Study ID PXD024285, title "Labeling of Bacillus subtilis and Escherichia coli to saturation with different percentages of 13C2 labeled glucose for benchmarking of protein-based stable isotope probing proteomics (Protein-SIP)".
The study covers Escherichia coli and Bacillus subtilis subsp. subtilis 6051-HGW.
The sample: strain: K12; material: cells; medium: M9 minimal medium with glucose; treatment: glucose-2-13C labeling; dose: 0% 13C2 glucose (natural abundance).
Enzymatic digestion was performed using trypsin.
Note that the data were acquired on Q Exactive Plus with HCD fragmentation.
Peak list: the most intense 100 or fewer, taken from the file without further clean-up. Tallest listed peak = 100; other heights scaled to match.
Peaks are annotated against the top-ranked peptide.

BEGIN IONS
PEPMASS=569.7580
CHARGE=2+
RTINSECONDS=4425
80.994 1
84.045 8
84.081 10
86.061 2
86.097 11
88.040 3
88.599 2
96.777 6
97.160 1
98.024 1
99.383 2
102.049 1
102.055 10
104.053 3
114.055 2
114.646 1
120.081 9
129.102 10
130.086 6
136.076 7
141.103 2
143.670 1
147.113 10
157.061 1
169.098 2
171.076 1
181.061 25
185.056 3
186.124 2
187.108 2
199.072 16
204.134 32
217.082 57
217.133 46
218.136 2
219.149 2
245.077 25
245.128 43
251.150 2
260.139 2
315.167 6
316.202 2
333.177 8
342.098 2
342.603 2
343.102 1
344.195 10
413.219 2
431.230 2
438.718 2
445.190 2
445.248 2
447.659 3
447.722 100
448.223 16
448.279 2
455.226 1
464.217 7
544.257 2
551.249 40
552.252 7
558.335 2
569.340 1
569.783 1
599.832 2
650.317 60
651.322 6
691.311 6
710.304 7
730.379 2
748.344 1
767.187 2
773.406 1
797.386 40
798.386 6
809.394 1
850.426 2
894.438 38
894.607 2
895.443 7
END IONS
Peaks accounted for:
- y1 +K, 147.113
- y2 +G, 204.134
- y3 +E, 333.177
- y4 +M, 464.217
- y5 +S, 551.249
- y6 +V, 650.317
- y7 +F, 797.386
- y8 +P, 894.438
- y8++, 447.722
- b2 +DE, 245.077
- y1-H2O, 129.102
- y1-NH3, 130.086
- y2-H2O, 186.124
- y2-NH3, 187.108
- y3-H2O, 315.167
- y8-H2O++, 438.718
- a1, 88.040
- a2, 217.082
- int(PF-CO), 217.133
- int(PF), 245.128
- int(PFV), 344.195
- int(PFVS), 431.230
- int(PFVSME), 691.311
- imm E-H2O, 84.045
- imm K-NH3, 84.081
- imm E, 102.055
- imm M, 104.053
- imm F, 120.081
- int(PF-CO) M+1, 218.136
- y8++ M+1, 448.223
- y5 M+1, 552.252
- y6 M+1, 651.322
- y7 M+1, 798.386
- y8 M+1, 895.443
Best match: DEPFVSMEGK (99%)
Modified residues: none | Calculated monoisotopic mass: 1137.5012 Da | Precursor mass error: +0.2 ppm | Share of listed intensity explained: 82% | Bonds covered: 8 of 9 | Organism: Escherichia coli